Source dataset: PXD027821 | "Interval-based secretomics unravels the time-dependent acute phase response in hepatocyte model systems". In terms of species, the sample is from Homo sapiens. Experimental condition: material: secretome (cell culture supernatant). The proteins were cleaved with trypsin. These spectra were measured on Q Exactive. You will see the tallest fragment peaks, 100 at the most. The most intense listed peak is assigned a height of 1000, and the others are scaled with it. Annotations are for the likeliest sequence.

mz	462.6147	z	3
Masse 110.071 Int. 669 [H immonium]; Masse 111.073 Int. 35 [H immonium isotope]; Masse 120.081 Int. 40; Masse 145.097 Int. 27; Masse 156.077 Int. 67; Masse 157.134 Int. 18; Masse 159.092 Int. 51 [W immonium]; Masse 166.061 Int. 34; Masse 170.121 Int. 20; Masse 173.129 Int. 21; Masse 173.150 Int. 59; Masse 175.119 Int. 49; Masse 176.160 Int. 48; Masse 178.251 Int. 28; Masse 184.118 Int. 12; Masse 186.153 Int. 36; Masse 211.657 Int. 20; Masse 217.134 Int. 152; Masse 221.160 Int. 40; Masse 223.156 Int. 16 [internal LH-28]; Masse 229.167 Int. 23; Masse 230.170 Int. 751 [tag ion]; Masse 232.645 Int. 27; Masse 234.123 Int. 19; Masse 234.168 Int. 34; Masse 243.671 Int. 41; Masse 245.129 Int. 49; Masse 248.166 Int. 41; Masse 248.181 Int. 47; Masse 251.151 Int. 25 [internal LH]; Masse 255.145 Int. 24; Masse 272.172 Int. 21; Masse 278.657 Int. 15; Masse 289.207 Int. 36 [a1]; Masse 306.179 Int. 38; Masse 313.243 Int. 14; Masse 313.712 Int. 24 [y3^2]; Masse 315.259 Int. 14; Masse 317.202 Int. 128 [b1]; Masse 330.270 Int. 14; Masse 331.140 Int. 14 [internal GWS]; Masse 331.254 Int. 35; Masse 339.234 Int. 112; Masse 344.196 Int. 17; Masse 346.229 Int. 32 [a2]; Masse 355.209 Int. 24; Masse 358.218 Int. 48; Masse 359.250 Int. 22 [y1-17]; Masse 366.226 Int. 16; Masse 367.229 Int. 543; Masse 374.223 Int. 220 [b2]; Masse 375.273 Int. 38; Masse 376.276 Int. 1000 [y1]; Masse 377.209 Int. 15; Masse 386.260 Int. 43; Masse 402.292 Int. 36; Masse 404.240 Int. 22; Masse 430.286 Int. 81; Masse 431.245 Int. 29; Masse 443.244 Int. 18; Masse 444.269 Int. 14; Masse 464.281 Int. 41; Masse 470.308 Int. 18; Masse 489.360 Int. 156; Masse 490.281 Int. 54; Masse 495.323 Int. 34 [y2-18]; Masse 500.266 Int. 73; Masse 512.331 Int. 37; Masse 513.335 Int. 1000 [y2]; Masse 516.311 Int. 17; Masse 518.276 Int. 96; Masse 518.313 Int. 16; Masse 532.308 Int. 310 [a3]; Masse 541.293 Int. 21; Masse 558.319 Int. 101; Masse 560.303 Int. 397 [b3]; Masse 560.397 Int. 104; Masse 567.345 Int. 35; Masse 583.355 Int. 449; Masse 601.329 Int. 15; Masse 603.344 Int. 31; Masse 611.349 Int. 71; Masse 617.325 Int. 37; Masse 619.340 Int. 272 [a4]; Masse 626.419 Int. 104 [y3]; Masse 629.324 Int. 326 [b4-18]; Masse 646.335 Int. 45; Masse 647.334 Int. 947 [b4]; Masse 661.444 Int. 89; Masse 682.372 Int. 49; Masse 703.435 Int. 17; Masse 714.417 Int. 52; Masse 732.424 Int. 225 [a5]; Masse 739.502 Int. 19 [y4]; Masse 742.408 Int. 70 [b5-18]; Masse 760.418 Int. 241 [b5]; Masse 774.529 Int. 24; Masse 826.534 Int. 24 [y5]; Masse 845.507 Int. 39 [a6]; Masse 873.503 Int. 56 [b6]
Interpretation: (tmt)-SGWSLLHK(tmt)
Probability correct: 0.99
Other possibilities: none
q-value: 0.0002
Source protein: Rabankyrin-5 (ANKFY1, Q9P2R3)
Position in protein: 288-295
Organism: Homo sapiens
Measured neutral mass: 1384.822 Da
Stretches of unproven order: none